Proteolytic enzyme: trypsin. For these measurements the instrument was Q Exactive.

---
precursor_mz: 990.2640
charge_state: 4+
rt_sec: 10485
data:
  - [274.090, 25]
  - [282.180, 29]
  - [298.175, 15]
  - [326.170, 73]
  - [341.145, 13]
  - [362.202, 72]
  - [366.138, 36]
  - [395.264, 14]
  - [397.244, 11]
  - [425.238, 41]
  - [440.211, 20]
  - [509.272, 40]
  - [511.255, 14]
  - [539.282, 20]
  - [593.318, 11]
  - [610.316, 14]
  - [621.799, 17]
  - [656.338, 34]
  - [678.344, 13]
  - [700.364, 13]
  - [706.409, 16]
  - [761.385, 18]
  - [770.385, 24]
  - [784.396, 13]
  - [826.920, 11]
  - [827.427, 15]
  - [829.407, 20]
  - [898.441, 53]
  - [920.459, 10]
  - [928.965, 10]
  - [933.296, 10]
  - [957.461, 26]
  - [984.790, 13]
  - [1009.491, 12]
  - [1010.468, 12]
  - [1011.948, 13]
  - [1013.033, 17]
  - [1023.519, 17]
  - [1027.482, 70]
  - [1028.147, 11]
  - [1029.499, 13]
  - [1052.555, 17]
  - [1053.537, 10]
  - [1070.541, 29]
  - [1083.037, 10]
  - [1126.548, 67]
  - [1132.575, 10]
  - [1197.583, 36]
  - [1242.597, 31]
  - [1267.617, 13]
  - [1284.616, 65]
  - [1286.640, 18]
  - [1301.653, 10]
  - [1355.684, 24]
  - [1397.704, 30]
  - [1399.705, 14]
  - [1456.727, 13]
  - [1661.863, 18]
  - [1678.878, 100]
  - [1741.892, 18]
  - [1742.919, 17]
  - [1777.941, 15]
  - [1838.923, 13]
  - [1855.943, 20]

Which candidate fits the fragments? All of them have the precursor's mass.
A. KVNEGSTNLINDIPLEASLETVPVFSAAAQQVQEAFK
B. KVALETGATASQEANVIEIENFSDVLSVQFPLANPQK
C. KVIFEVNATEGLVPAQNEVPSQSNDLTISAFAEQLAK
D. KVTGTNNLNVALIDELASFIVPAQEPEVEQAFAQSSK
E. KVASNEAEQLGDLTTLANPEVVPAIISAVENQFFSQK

The peptide is KVASNEAEQLGDLTTLANPEVVPAIISAVENQFFSQK (E). Ion types: b and y; matched: 0 for A, 1 for B, 0 for C, 0 for D and 23 for E.

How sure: 99%
Matched peaks: 282.180 [b3-NH3] | 326.170 [int PEV] | 341.145 [int NPE] | 362.202 [y3] | 395.264 [int PAII] | 425.238 [int PEVV] | 440.211 [int NPEV] | 509.272 [y4] | 621.799 [b12++] | 656.338 [y5] | 678.344 [b13++] | 700.364 [b7] | 770.385 [b15-H2O++] | 784.396 [y6] | 826.920 [b16-H2O++] | 827.427 [b16-NH3++] | 829.407 [b8] | 898.441 [y7] | 957.461 [b9] | 1010.468 [y8-NH3] | 1027.482 [y8] | 1070.541 [b10] | 1126.548 [y9] | 1197.583 [y10] | 1242.597 [b12] | 1284.616 [y11] | 1355.684 [b13] | 1397.704 [y12] | 1456.727 [b14] | 1661.863 [y15-NH3] | 1678.878 [y15] | 1741.892 [b17] | 1777.941 [y16] | 1838.923 [b18-NH3] | 1855.943 [b18]